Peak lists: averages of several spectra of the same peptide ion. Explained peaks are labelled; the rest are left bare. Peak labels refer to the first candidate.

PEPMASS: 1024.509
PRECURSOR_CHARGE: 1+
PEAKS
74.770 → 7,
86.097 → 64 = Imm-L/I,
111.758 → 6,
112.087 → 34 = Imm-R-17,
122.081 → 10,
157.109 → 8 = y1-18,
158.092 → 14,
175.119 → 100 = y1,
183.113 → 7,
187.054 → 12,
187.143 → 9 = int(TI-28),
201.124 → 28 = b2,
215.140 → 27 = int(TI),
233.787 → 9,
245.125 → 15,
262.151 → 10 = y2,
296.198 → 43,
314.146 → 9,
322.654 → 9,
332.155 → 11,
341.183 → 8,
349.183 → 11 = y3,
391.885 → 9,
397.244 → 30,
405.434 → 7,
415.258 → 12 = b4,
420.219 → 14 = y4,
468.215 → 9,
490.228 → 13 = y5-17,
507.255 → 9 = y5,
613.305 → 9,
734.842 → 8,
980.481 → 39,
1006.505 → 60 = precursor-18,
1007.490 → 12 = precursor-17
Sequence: VTITCSASSR
Posterior probability: 0.99
Mods: none
Elemental formula: C40H73N13O16S
Explained intensity: 60%
Bonds covered: 7 of 9

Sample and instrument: Fragmented by HCD.